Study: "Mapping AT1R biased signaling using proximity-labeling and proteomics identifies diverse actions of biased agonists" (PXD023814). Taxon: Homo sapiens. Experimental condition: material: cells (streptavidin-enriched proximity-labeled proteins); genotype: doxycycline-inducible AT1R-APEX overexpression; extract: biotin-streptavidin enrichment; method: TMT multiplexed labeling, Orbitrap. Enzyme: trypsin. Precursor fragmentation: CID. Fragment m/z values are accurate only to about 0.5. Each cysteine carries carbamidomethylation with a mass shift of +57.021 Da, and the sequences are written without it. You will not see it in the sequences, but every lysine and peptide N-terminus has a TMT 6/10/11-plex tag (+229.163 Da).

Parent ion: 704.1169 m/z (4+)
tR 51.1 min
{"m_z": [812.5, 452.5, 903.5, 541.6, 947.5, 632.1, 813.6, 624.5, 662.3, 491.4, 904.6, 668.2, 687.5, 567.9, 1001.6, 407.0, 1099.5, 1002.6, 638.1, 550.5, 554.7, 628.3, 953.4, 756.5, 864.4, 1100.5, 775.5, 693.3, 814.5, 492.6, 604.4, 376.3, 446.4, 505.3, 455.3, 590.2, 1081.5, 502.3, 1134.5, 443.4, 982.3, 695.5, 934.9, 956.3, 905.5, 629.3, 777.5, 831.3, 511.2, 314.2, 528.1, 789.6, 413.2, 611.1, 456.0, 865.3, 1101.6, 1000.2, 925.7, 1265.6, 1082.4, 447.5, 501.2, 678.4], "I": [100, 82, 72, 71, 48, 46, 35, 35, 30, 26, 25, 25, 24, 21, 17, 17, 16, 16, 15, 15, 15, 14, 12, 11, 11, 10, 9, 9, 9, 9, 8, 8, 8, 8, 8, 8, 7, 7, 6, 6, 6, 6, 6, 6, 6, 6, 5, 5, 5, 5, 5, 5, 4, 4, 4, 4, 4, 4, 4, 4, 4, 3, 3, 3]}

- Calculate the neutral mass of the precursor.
  2812.438 Da, the result of (m/z minus 1.00728) times 4.

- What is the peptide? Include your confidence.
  {"AIVDALPPPCESACTVPTDVDK": "almost certain"}

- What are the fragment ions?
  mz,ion
376.3,y1
452.5,y6²⁺
491.4,y2
492.6,y2 iso1
590.2,y3
628.3,b4
629.3,b4 iso1
812.5,b6
813.6,b6 iso1
903.5,y6
953.4,y15²⁺
1001.6,y16²⁺
1002.6,y7

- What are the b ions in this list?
  b4 and b6.

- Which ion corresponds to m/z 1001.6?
  m/z 1001.6 represents y16²⁺, namely the last 16 residues (PPPCESACTVPTDVDK), charge 2+.